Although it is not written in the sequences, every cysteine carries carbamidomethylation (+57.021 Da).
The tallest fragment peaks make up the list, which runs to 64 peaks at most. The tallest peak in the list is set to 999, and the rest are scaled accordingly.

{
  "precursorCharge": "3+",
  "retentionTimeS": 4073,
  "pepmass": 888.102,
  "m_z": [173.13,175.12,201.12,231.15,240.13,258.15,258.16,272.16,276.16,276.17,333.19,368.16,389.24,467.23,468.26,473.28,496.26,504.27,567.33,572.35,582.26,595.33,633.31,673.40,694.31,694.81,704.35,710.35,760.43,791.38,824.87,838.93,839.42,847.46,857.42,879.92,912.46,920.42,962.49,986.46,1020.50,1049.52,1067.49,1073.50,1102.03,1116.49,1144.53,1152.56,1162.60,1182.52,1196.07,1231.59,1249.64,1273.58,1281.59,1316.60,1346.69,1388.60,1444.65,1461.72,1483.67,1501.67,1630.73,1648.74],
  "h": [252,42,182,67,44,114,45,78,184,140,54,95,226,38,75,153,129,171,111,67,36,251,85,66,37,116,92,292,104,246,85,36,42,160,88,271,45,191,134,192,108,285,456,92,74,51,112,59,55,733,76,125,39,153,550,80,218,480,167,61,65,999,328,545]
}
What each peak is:
175.12 → y1
473.28 → y4
572.35 → y5
673.40 → y6
760.43 → y7
847.46 → y8
962.49 → y9
1049.52 → y10
1162.60 → y11
1249.64 → y12
1346.69 → y13
1461.72 → y14
838.93 → y16 2+
912.46 → y17 2+
1020.50 → y19 2+
1102.03 → y20 2+
1152.56 → y21 2+
1196.07 → y22 2+
1231.59 → y23 2+
201.12 → b2
272.16 → b3
1316.60 → b12
1483.67 → b14-NH3
173.13 → a2
240.13 → internal TVG-H2O
258.15 → internal TVG
839.42 → y16 2+ iso1
Best match: SIASTYSEFSKDPSLSDSSTVGLQR
Confidence: 99%
Mods: none
Formula: C113H180N30O44
Calculated mass: 2661.2770 Da
Intensity explained: 26%
Bond coverage: 19 of 24
Precursor neutral mass: 2661.284 Da

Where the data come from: Material from Cricetulus griseus was analysed. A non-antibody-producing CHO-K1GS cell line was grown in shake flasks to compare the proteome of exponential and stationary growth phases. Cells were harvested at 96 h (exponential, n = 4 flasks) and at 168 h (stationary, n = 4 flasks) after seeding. Sample details: strain: CHO-K1GS (non-antibody producing); material: cell pellet; medium: CD FortiCHO with 4 mM L-glutamine; treatment: cycloheximide before harvest; dose: 100 µg/ml for 5 min; time: 96 h (exponential phase). Cleaved with trypsin. The peptide ions were fragmented by HCD; the mass spectrometer was Orbitrap Eclipse.